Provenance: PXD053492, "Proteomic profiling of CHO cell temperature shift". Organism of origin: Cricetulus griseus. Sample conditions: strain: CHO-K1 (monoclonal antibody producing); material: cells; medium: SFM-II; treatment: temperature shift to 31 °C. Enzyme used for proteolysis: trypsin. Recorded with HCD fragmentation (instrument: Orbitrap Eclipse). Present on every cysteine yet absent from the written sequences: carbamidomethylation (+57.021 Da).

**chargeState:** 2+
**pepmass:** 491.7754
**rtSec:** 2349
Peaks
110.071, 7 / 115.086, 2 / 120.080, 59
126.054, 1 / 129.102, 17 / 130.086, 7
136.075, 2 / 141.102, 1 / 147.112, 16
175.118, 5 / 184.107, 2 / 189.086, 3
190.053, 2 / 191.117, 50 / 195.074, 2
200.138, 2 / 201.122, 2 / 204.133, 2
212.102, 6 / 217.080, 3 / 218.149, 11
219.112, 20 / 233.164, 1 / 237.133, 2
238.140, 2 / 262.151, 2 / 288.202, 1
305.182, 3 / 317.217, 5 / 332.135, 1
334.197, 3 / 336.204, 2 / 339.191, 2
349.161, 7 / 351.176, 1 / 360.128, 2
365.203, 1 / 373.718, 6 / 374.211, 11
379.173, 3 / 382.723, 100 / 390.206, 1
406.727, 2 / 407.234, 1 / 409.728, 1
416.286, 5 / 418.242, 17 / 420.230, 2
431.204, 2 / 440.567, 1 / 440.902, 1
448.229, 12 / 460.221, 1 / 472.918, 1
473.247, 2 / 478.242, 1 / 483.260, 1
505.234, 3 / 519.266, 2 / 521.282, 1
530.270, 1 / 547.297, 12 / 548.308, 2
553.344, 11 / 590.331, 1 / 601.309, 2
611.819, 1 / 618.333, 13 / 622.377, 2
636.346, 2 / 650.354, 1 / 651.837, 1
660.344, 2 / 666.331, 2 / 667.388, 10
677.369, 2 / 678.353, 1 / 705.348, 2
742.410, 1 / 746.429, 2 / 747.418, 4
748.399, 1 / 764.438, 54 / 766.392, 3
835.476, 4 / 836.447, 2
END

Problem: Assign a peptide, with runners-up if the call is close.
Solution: FAPNHVVAK [0.99]

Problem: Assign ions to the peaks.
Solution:
H immonium: 110.07
F immonium: 120.08
y1-H2O+: 129.10
y1-NH3+: 130.09
y1+: 147.11
int(PN-CO): 184.11
a2+: 191.12
y2-H2O+: 200.14
y2-NH3+: 201.12
int(PN): 212.10
y2+: 218.15
b2+: 219.11
int(HV): 237.13
y3+: 317.22
y6++: 334.20
int(HVV): 336.20
int(PNH): 349.16
int(NHV): 351.18
y7-NH3++: 374.21
y7++: 382.72
y8-NH3++: 409.73
y4+: 416.29
y8++: 418.24
int(PNHV): 448.23
prec-NH3++: 483.26
int(PNHVV): 547.30
y5+: 553.34
int(PNHVVA): 618.33
y6-NH3+: 650.35
b6+: 666.33
y6+: 667.39
y7-NH3+: 747.42
y7+: 764.44
y8+: 835.48
b8+: 836.45

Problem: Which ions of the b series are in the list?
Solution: b2, b6 and b8.